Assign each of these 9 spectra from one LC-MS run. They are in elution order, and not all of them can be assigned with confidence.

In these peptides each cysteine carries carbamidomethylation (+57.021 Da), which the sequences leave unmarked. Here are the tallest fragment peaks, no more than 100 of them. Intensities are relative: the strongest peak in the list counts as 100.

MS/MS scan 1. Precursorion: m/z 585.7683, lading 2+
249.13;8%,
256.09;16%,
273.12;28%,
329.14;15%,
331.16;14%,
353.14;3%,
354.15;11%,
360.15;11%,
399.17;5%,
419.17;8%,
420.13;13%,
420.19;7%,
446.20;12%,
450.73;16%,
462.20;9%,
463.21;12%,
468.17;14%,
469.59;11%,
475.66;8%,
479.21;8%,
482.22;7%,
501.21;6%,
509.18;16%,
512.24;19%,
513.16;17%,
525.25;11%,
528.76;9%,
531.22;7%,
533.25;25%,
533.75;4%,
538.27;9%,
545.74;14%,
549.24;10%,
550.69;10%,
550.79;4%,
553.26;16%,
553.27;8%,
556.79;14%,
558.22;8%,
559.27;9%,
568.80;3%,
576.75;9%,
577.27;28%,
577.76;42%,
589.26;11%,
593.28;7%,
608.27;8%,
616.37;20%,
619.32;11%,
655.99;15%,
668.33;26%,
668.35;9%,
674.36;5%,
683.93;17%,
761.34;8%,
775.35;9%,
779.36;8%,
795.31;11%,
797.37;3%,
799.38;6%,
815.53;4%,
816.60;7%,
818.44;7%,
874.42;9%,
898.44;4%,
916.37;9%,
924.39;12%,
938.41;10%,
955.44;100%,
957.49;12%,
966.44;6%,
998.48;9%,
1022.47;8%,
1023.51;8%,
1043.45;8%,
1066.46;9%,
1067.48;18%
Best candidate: SQGTEVSYGDK 99%
Mods: none; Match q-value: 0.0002; Source protein: Aspartate-semialdehyde dehydrogenase (asd, Q579A8); Observed mass: 1169.522 Da
Fragment annotation:
ion	m/z
y4	482.22
y6	668.33
y7	797.37
y9	955.44
b3	273.12
y7-H2O	779.36
y9-NH3	938.41
y10-NH3	1066.46
y10-H2O++	533.25
y10-NH3++	533.75
b3-NH3	256.09

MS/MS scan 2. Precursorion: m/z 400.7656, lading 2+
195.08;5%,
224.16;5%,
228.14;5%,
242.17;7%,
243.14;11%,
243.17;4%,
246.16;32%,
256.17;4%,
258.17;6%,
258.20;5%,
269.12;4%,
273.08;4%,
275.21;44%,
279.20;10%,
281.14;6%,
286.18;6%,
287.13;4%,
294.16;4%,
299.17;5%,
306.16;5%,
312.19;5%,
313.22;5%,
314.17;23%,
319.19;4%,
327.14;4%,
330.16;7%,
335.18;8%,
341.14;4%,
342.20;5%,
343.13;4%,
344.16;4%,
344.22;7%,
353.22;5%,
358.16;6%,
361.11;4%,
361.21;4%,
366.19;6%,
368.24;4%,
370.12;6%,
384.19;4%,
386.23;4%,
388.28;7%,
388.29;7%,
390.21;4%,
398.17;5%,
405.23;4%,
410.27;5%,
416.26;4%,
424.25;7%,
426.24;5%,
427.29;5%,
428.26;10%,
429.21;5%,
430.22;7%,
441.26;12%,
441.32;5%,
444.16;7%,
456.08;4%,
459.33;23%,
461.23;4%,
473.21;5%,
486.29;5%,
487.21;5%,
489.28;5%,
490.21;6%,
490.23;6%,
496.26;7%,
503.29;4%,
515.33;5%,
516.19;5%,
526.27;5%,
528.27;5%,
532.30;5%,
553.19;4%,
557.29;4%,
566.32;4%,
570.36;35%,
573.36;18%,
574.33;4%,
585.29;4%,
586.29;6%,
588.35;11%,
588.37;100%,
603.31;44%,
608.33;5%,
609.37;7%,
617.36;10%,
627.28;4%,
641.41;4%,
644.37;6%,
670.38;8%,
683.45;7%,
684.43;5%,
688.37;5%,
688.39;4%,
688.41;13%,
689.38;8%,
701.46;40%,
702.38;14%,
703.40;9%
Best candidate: VLEALKK 65% or VIEAIKK 30%
Observed mass: 799.517 Da
Fragment annotation for the first candidate:
ion	m/z
y2	275.21
y3	388.29
y4	459.33
y5	588.37
y6	701.46
b3	342.20
y4-H2O	441.32
y5-H2O	570.36
y5-NH3++	286.18
y6-H2O	683.45
y6-NH3	684.43
b6-NH3++	319.19

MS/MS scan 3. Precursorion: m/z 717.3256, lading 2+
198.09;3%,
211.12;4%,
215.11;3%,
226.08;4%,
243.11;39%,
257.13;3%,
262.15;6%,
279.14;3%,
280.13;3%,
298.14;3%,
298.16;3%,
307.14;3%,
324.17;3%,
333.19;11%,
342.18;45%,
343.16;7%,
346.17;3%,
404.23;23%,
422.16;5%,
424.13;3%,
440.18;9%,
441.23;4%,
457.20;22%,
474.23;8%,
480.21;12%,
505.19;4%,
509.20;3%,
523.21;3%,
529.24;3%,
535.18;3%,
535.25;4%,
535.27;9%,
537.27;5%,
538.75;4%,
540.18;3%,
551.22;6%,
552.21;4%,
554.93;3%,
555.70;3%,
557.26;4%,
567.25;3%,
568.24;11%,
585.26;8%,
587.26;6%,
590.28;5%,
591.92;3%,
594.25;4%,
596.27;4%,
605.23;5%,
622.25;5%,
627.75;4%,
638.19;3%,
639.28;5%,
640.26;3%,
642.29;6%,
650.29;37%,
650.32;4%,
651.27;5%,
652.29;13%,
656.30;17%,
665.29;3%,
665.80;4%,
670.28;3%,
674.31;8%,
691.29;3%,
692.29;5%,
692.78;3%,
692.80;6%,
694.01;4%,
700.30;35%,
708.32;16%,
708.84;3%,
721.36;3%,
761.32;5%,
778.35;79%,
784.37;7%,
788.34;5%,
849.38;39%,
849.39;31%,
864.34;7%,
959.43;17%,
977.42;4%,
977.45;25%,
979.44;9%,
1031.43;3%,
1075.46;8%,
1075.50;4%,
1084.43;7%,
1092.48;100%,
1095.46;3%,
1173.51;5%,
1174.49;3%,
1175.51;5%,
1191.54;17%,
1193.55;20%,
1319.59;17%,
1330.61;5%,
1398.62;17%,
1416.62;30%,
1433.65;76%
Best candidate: NQVDQAQDMAASR 99%
Mods: none; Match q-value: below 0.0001; Source protein: Peptidase, M23/M37 family (BruAb1_0900, Q57DL9); Observed mass: 1432.637 Da
Fragment annotation:
ion	m/z
y2	262.15
y3	333.19
y4	404.23
y5	535.27
y6	650.29
y7	778.35
y8	849.39
y9	977.45
y10	1092.48
y11	1191.54
y12	1319.59
b2	243.11
b3	342.18
b4	457.20
b5	585.26
b6	656.30
b7	784.37
y7-NH3	761.32
y9-H2O	959.43
y10-NH3	1075.46
y11-H2O++	587.26
b2-NH3	226.08
b3-H2O	324.17
b4-NH3	440.18
b5-H2O	567.25
b5-NH3	568.24
b6-NH3	639.28
b10-NH3	1084.43
a2	215.11
precursor-H2O++	708.32
precursor	1433.65
internal-QVD	343.16

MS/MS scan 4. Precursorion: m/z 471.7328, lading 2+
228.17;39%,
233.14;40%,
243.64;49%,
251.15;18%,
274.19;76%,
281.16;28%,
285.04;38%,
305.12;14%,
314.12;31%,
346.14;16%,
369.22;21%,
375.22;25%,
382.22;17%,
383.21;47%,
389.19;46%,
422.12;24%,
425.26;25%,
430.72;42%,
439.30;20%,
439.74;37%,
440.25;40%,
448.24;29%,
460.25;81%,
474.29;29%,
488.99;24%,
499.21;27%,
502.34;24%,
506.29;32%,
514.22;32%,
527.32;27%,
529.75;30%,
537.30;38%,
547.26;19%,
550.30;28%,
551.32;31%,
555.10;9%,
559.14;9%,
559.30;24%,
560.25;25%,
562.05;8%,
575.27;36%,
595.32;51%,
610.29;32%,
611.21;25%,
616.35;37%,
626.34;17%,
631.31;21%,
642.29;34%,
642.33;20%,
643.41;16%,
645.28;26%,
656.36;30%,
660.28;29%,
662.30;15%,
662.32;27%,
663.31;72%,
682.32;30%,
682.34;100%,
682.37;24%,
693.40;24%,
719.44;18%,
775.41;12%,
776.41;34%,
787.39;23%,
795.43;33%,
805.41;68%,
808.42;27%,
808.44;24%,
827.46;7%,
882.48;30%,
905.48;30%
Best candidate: M[Oxidation]LSFDSVK 90%
Mods: oxidation on M1; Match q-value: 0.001; Source protein: Tyrosine--tRNA ligase (tyrS, Q57DI5); Observed mass: 941.451 Da
Fragment annotation:
ion	m/z
y4	448.24
y5	595.32
y6	682.34
y7	795.43
y2-H2O	228.17

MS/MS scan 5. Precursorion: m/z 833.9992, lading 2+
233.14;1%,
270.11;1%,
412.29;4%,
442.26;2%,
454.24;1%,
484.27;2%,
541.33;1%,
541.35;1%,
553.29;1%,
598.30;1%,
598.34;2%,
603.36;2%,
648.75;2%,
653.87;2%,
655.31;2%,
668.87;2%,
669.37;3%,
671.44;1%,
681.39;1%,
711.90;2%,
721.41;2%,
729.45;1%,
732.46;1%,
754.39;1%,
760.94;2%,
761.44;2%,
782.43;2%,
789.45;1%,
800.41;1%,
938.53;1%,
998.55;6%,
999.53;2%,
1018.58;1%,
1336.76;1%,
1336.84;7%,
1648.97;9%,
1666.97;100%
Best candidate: ILKGEKPGDIAVDIAK 90%
Mods: none; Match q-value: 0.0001; Source protein: ABC transporter, periplasmic substrate-binding protein, hypothetical (BruAb1_2028, Q57AK5); Observed mass: 1665.984 Da
Fragment annotation:
ion	m/z
y7	729.45
y10	998.55
b4	412.29
b5	541.33
b9	938.53
b13	1336.76
b13++	668.87
b15++	760.94
y14-H2O++	711.90
precursor	1666.97
b13++ 13C	669.37
b15++ 13C	761.44

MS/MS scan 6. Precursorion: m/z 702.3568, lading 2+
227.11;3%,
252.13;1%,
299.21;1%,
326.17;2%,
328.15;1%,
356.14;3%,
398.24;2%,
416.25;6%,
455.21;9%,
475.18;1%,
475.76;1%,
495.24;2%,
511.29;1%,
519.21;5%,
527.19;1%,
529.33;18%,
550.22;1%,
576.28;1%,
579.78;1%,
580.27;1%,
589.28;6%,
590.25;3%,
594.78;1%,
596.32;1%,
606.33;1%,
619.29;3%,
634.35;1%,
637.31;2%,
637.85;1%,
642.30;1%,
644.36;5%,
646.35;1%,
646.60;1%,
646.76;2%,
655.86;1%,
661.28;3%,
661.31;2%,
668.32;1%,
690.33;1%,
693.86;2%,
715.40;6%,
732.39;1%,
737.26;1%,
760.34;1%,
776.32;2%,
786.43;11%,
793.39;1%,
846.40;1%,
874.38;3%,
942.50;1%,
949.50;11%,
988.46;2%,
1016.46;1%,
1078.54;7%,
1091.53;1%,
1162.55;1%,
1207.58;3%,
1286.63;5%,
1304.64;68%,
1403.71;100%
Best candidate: VPEEYAADLPTAK 99%
Mods: none; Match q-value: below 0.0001; Source protein: Hypothetical spermidine/putrescine ABC transporter, periplasmic spermidine/putrescine-binding protein (BruAb2_0855, Q577D8); Observed mass: 1402.699 Da
Fragment annotation:
ion	m/z
y4	416.25
y5	529.33
y6	644.36
y7	715.40
y8	786.43
y9	949.50
y10	1078.54
y11	1207.58
y12	1304.64
b3	326.17
b4	455.21
b7	760.34
b9	988.46
y4-H2O	398.24
y12-H2O	1286.63
precursor	1403.71
internal-PEE	356.14
internal-PEEY	519.21
internal-PEEYA	590.25
internal-PEEYAA	661.28

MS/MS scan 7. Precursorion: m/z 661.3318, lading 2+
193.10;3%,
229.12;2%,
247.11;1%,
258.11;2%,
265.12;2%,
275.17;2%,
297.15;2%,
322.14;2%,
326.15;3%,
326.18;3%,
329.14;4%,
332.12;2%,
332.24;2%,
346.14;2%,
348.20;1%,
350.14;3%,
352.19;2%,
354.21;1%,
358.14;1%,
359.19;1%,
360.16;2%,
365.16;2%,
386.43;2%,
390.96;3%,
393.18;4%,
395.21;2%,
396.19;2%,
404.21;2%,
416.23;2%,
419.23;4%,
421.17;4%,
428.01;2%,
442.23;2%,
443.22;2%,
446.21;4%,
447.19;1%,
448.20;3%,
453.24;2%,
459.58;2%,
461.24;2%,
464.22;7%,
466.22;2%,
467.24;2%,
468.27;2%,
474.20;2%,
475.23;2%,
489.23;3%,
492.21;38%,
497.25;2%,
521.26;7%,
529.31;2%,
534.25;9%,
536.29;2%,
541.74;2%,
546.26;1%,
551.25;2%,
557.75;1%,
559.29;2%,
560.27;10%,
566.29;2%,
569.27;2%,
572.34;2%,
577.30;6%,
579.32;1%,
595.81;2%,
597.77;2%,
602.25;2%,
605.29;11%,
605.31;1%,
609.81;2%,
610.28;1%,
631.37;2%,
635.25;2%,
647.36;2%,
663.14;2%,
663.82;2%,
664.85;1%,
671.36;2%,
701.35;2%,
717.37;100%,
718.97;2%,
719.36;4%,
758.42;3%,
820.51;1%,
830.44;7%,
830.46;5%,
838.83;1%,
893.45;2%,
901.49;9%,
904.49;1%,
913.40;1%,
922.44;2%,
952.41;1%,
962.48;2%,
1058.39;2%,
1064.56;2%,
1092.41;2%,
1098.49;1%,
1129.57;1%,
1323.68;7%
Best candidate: AGEYAIPVGASMR 90%
Mods: none; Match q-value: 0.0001; Source protein: Endolytic murein transglycosylase (mltG, Q57EQ5); Observed mass: 1320.649 Da
Fragment annotation:
ion	m/z
y5	521.26
y7	717.37
y7++	359.19
y8	830.46
y9	901.49
y10	1064.56
b3	258.11
b4	421.17
b5	492.21
b6	605.29
b5-H2O	474.20
a4	393.18
a5	464.22
a6	577.30
internal-GEY-H2O	332.12
internal-YAI	348.20
internal-GEY	350.14

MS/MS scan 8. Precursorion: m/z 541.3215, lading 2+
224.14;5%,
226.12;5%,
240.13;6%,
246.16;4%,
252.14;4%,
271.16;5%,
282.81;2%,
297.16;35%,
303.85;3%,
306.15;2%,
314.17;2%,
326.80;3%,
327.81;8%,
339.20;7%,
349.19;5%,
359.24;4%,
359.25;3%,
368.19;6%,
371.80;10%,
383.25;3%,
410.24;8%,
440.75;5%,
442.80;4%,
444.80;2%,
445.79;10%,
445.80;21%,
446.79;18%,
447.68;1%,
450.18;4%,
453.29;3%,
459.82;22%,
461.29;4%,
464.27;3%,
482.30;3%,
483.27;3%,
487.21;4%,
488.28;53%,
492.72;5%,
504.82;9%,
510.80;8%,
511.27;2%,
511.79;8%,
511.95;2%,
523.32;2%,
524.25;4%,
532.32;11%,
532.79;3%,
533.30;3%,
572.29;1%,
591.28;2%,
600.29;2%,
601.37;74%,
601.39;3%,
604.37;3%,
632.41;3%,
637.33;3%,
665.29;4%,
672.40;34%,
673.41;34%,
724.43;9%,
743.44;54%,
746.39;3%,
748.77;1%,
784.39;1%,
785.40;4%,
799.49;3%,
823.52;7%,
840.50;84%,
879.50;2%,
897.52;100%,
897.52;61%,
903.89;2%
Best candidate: ALGPAAIEIAR 99%
Mods: none; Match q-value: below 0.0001; Source protein: Histidinol dehydrogenase (hisD, Q57F99); Observed mass: 1080.628 Da
Fragment annotation:
ion	m/z
y2	246.16
y3	359.24
y4	488.28
y5	601.37
y6	672.40
y7	743.44
y8	840.50
y9	897.52
b4	339.20
b5	410.24
y9-H2O	879.50
y9-NH3++	440.75
b3-H2O	224.14
precursor-H2O++	532.32
internal-GPA	226.12
internal-PAA	240.13
internal-GPAA	297.16
internal-AIE	314.17

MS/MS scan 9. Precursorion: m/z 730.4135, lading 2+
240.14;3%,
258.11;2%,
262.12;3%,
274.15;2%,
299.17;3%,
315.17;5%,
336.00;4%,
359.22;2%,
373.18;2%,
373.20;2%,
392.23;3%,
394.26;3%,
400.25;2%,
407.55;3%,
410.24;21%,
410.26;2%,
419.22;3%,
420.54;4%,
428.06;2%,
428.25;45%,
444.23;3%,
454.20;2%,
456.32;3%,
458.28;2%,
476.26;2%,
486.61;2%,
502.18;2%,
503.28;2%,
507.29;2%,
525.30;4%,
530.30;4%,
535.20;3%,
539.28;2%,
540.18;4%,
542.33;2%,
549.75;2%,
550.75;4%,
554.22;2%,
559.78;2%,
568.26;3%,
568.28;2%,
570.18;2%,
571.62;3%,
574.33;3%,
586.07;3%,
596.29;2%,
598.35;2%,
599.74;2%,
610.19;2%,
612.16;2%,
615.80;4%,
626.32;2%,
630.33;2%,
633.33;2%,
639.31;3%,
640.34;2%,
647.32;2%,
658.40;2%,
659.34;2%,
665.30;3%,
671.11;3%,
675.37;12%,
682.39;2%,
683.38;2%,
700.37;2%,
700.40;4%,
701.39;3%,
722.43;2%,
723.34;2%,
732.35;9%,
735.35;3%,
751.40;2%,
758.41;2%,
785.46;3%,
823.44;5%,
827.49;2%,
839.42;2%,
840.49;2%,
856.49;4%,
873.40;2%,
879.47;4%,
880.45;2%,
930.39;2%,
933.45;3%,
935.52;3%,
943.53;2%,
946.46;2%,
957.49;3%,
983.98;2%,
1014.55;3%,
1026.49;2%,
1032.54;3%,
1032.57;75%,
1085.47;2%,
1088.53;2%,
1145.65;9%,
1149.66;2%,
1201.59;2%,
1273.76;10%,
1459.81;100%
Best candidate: GEKLPIFATVAEGK 99%
Mods: none; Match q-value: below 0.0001; Source protein: Succinate--CoA ligase [ADP-forming] subunit alpha (sucD, Q57AX3); Observed mass: 1458.812 Da
Fragment annotation:
ion	m/z
y5	503.28
y7	675.37
y9	935.52
y10	1032.57
y11	1145.65
y12	1273.76
b3	315.17
b4	428.25
b5	525.30
b7	785.46
b8	856.49
y10-H2O	1014.55
b4-H2O	410.24
b5-H2O	507.29
a4	400.25
precursor	1459.81
internal-AEG	258.11
internal-PIFAT	530.30

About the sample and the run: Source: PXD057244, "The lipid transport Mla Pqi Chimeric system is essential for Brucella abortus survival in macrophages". The sample analysed here came from Brucella abortus. Sample details: material: cell lysate; extract: Strep-tag affinity pull-down of MpcA (MagStrep XT beads). Digest: trypsin. Analysis was carried out on timsTOF Pro.